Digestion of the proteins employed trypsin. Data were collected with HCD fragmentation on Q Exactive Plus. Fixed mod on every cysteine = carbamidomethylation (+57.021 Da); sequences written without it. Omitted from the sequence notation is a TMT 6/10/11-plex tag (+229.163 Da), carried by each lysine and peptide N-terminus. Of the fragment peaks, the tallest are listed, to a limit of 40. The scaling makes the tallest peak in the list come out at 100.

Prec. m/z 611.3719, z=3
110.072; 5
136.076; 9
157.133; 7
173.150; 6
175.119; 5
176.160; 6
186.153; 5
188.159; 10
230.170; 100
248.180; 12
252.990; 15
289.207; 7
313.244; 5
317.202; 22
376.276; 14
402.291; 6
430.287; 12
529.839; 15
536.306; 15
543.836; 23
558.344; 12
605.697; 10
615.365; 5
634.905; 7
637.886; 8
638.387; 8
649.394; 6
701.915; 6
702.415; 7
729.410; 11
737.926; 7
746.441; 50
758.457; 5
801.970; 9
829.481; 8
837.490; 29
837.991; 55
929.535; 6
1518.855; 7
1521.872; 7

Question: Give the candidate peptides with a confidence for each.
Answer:
1. SLQGNKPLCK | confident

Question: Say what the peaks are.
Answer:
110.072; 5 [?]
136.076; 9 [?]
157.133; 7 [?]
173.150; 6 [?]
175.119; 5 [?]
176.160; 6 [?]
186.153; 5 [?]
188.159; 10 [?]
230.170; 100 [whole tag]
248.180; 12 [?]
252.990; 15 [?]
289.207; 7 [a1]
313.244; 5 [?]
317.202; 22 [b1]
376.276; 14 [y1]
402.291; 6 [a2]
430.287; 12 [b2]
529.839; 15 [?]
536.306; 15 [y2]
543.836; 23 [b6²⁺]
558.344; 12 [b3]
605.697; 10 [parent-NH3³⁺]
615.365; 5 [b4]
634.905; 7 [?]
637.886; 8 [y7²⁺]
638.387; 8 [y7²⁺+i]
649.394; 6 [y3]
701.915; 6 [y8²⁺]
702.415; 7 [y8²⁺+i]
729.410; 11 [b5]
737.926; 7 [?]
746.441; 50 [y4]
758.457; 5 [y9²⁺]
801.970; 9 [?]
829.481; 8 [?]
837.490; 29 [?]
837.991; 55 [?]
929.535; 6 [?]
1518.855; 7 [?]
1521.872; 7 [?]